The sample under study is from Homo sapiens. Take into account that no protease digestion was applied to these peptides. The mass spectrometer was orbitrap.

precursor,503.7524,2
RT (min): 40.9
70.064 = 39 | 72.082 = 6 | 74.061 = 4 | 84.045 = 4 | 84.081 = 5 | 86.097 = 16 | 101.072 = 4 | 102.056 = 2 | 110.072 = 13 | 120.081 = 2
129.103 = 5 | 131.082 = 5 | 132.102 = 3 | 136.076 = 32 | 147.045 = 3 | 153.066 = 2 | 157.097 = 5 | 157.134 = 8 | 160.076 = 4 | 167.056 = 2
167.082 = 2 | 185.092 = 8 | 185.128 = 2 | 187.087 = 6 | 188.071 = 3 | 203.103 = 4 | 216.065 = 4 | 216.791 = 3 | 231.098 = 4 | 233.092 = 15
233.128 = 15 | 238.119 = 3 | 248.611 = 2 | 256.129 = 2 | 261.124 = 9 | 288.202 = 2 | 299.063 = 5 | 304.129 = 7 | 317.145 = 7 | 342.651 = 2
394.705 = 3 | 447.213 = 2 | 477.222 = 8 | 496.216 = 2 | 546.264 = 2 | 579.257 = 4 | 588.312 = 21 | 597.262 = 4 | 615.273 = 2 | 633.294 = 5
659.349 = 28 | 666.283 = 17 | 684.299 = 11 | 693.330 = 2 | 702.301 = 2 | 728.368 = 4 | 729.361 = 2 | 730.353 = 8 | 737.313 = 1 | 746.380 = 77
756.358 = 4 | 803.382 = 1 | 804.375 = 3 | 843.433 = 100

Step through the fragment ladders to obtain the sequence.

For the precursor at m/z 503.7524 in charge state 2+, the neutral mass is 1005.490 Da.

The y-ion series, read from the C-terminus, with a start of 19.018 (water plus a proton):
y1 132.102: +113.084 = L/I
y2 288.202: +156.100 = R
y? 588.312: +300.110 = a mass that would fit H + Y, or N + W
y? 659.349: +71.037 = A
y? 746.380: +87.031 = S
y? 843.433: +97.053 = P
MH+ - last y ion: 163.06 = Y

Result: YPSA<300.110>RL, incomplete where a mass is shown. L stands for leucine or isoleucine, which have the same mass.

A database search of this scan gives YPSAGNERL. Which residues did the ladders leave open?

GNE accounts for the 300.110 gap (calc. 300.107).
The peptide's calculated mass is 1005.488 Da.

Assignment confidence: secure
Labelled peaks: 70.064 Imm-P; 84.045 Imm-E-18; 86.097 Imm-L/I; 102.056 Imm-E; 132.102 y1; 136.076 Imm-Y; 157.097 int(PS-28); 167.082 int(PS-18); 185.092 int(PS); 233.128 a2; 238.119 int(PSA-18); 256.129 int(PSA); 261.124 b2; 288.202 y2; 588.312 y5; 659.349 y6; 728.368 y7-18; 729.361 y7-17; 746.380 y7; 843.433 y8